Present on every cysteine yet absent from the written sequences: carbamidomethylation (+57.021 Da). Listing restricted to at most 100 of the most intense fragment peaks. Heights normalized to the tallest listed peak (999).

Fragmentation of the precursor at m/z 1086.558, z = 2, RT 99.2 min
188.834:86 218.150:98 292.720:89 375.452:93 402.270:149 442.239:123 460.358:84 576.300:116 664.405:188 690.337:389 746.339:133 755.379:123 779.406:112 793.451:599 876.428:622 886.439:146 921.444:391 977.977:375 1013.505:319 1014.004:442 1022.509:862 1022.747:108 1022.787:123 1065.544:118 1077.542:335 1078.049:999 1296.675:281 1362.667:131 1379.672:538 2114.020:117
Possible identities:
  VRGERYDQFIDEYVALAK: 90%
Modified residues: none
Elemental formula: C98H150N26O30
Theoretical neutral mass: 2171.1011 Da
From protein: Malate dehydrogenase (BATR1942_12745, A0ABM5M063)
Location: 221-238
Protein's organism: Bacillus atrophaeus
What each peak is:
parent-NH3++	1078.049
b7	876.428
y7	793.451
b11	1379.672
b17++ 13C	1014.004
b15++	921.444
b11++	690.337
b16++	977.977
parent-H2O++	1077.542
b17++	1013.505
y11	1296.675
y6	664.405
y4	402.270
b12-NH3++	746.339
b4	442.239
y10-NH3++	576.300
y2	218.150

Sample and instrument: Taxon: Bacillus atrophaeus ATCC 9372. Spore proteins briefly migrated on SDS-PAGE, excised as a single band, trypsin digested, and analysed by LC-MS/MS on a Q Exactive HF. The sample: strain: ATCC 9372; material: spores; extract: SDS-PAGE single band, trypsin digest. The protease used was trypsin. What were the spectra measured on? Q Exactive HF.